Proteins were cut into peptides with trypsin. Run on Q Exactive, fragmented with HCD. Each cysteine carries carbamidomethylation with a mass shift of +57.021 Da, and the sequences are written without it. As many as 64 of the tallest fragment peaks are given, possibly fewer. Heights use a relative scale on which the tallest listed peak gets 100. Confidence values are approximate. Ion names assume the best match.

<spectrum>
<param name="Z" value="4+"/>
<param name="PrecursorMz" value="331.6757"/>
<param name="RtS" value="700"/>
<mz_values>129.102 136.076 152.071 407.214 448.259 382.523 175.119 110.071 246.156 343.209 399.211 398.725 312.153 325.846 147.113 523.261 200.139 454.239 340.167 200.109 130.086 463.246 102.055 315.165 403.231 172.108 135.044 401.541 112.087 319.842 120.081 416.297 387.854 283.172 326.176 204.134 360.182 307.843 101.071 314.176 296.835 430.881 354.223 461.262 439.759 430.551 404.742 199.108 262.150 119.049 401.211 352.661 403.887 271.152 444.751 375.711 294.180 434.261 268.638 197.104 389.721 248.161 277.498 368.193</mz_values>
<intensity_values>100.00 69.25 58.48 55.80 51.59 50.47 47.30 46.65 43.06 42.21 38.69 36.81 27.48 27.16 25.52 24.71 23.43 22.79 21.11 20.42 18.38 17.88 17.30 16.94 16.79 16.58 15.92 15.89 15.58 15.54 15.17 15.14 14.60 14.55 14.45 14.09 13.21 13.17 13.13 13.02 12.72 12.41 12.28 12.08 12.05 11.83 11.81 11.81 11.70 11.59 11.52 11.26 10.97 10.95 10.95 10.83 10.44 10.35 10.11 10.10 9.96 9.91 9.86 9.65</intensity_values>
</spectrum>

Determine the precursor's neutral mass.
It comes to 1322.674 Da, via (m/z − 1.00728) × 4.

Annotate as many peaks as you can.
175.119 y1, 246.156 y2, 343.209 y3, 172.108 y3(2+), 398.725 y7(2+), 463.246 y8(2+), 403.887 y10(3+), 271.152 b2, 399.211 b3, 200.109 b3(2+), 360.182 b9(3+), 454.239 y4-H2O, 389.721 y7-H2O(2+), 101.071 imm(Q), 102.055 imm(E), 112.087 imm(R-NH3)

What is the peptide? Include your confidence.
{"NRQEARPEPAR": "secure, 98%"}

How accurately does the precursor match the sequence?
theoretical_mz=331.6774; error=-5.0 ppm.

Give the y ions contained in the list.
y1, y2, y3, y7, y8 and y10.

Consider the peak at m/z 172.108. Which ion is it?
m/z 172.108 represents y3(2+), namely the last 3 residues (PAR), charge 2+.

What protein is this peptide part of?
Double-stranded RNA-specific adenosine deaminase (ADAR, P55265), residues 421 to 431.